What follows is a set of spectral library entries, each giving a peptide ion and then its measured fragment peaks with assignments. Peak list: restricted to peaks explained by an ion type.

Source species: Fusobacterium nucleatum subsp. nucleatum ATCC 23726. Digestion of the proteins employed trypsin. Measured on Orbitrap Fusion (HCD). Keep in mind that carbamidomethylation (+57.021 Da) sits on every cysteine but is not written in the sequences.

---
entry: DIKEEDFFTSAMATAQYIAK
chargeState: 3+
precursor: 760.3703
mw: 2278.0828
mz_values: [201.124, 218.150, 301.152, 331.235, 363.168, 405.215, 464.216, 494.299, 605.332, 615.303, 622.357, 693.395, 730.328, 794.442, 847.471, 859.386, 865.480, 877.397, 996.521, 1024.470, 1067.560, 1154.589]
intensity_values: [44.9, 34.9, 22.8, 25.4, 19.4, 16.3, 18.3, 41.6, 13.6, 25.0, 22.9, 42.2, 50.0, 73.4, 13.5, 17.2, 73.0, 100.0, 44.2, 18.8, 12.9, 13.0]
annotation: ["a2", "y2", "internal-TAQ", "y3", "internal-AQY", "internal-QYI", "internal-TAQY", "y4", "y5-NH3", "b5", "y5", "y6", "b6", "y7", "y8-H2O", "b7-H2O", "y8", "b7", "y9", "b8", "y10", "y11"]
Posterior probability: 0.99

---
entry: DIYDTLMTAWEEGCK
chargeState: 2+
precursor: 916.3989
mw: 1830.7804
mz_values: [147.113, 159.092, 187.145, 197.129, 201.124, 215.140, 217.082, 229.119, 251.103, 258.124, 279.098, 307.144, 312.156, 316.130, 330.167, 362.136, 364.166, 380.146, 392.183, 475.198, 493.209, 590.248, 604.240, 608.258, 622.252, 808.331, 879.369, 980.416, 1093.450, 1111.456, 1224.541, 1325.590, 1440.616]
intensity_values: [26.8, 23.3, 12.4, 11.1, 100.0, 17.3, 16.1, 36.5, 6.9, 5.7, 20.8, 16.6, 13.7, 8.5, 10.2, 32.6, 43.0, 22.5, 11.8, 11.4, 39.6, 17.0, 11.9, 15.4, 36.5, 48.5, 32.4, 41.5, 7.1, 45.9, 16.5, 8.3, 6.5]
annotation: ["y1", "immonium W", "internal-TL-CO", "internal-TL-H2O", "a2", "internal-TL", "internal-DT", "b2", "internal-YD-CO", "internal-AW", "internal-YD", "y2", "internal-DTL-H2O", "internal-WE", "internal-DTL", "internal-YDT-H2O", "y3", "internal-YDT", "b3", "y4-H2O", "y4", "b5-H2O", "y5-H2O", "b5", "y5", "y6", "y7", "y8", "y9-H2O", "y9", "y10", "y11", "y12"]
Posterior probability: 0.99

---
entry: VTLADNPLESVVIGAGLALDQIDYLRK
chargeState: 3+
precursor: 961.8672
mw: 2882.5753
mz_values: [157.134, 169.098, 173.129, 183.113, 183.150, 185.129, 187.108, 187.145, 197.129, 201.124, 211.145, 215.140, 230.078, 242.151, 243.135, 286.177, 296.198, 298.141, 299.172, 300.156, 301.115, 303.215, 314.209, 316.151, 325.188, 327.131, 340.188, 385.246, 401.205, 414.200, 415.220, 416.300, 427.220, 440.216, 454.232, 482.263, 500.274, 526.289, 579.364, 596.307, 597.292, 614.317, 617.846, 625.358, 694.391, 766.929, 807.470, 823.471, 873.006, 917.525, 918.511, 935.535, 966.056, 1022.523, 1030.578, 1033.539, 1050.562, 1121.589, 1135.646, 1163.646, 1234.684, 1276.696, 1347.763, 1387.761, 1404.785, 1475.828, 1515.832, 1532.849, 1645.934, 1745.002, 1844.069, 1931.102]
intensity_values: [7.1, 5.7, 24.8, 31.3, 17.6, 10.2, 5.6, 18.8, 5.9, 32.5, 17.5, 19.1, 9.6, 7.1, 5.2, 19.1, 58.2, 9.4, 7.9, 17.0, 12.0, 9.3, 8.2, 7.3, 7.1, 5.4, 50.7, 7.1, 11.0, 7.4, 7.2, 7.9, 20.7, 7.2, 8.7, 6.1, 8.9, 21.3, 55.4, 5.8, 9.6, 9.2, 4.9, 27.3, 25.7, 11.7, 13.1, 11.0, 7.8, 4.9, 8.2, 59.6, 6.3, 7.2, 4.8, 4.5, 42.7, 5.4, 13.4, 40.4, 55.5, 5.9, 16.6, 4.7, 57.7, 24.1, 6.3, 100.0, 48.6, 29.1, 4.9, 6.6]
annotation: ["internal-LA-CO", "internal-SV-H2O", "a2", "b2-H2O", "internal-PL-CO", "internal-LA", "internal-SV", "internal-TL-CO", "internal-TL-H2O", "b2", "internal-PL", "internal-TL", "internal-DN", "internal-QI", "internal-LE", "internal-TLA", "b3-H2O", "internal-ESV-H2O", "internal-IGAG", "internal-LAD", "internal-ADN", "y2", "b3", "internal-ESV", "internal-NPL", "internal-DNP", "internal-PLE", "b4", "internal-TLAD", "internal-LADN", "internal-ESVV", "y3", "internal-PLES", "internal-DNPL", "internal-NPLE", "b5-H2O", "b5", "internal-PLESV", "y4", "b6-H2O", "b6-NH3", "b6", "y10^2+", "internal-PLESVV", "y5", "y14^2+", "y6", "y15^2+", "y16^2+", "y7-H2O", "y7-NH3", "y7", "y18^2+", "b10-H2O", "y19^2+", "y8-NH3", "y8", "b11-H2O", "y21^2+", "y9", "y10", "y24-H2O^2+", "y11", "y12-NH3", "y12", "y13", "y14-NH3", "y14", "y15", "y16", "y17", "y18"]
Posterior probability: 0.99

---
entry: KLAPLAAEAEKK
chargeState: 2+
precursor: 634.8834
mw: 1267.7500
mz_values: [129.102, 130.086, 141.102, 147.113, 169.097, 183.149, 211.144, 214.192, 224.176, 225.160, 242.187, 257.198, 272.124, 275.208, 282.181, 285.229, 295.213, 296.197, 313.224, 343.162, 353.219, 386.239, 395.266, 401.169, 404.251, 424.256, 475.288, 478.775, 482.262, 514.294, 523.361, 553.299, 594.397, 604.331, 665.434, 675.368, 746.406, 794.477, 859.491, 865.515, 956.542, 994.556, 1009.574, 1027.579, 1140.662]
intensity_values: [100.0, 9.5, 4.3, 18.1, 5.2, 8.8, 7.5, 3.0, 12.4, 5.0, 10.9, 5.4, 4.5, 13.2, 14.5, 11.1, 20.8, 6.6, 24.1, 2.6, 11.8, 2.7, 2.5, 3.6, 4.4, 5.9, 10.2, 14.6, 12.9, 4.6, 3.0, 14.4, 3.0, 6.8, 2.3, 13.6, 21.5, 3.5, 10.2, 4.2, 68.8, 7.9, 4.1, 39.2, 17.0]
annotation: ["y1-H2O", "y1-NH3", "internal-AP-CO", "y1", "internal-AP", "internal-PL-CO", "internal-PL", "a2", "b2-H2O", "b2-NH3", "b2", "y2-H2O", "internal-AAE", "y2", "internal-LAP", "a3", "b3-H2O", "b3-NH3", "b3", "internal-AAEA", "internal-APLA", "y3-H2O", "internal-LAPL", "internal-AEAE", "y3", "b9-H2O^2+", "y4", "y9^2+", "internal-PLAAE", "y10^2+", "b5", "internal-PLAAEA", "b6", "y5", "b7", "y6", "y7", "b8", "y8", "b9", "y9", "b10", "y10-H2O", "y10", "y11"]
Posterior probability: 0.99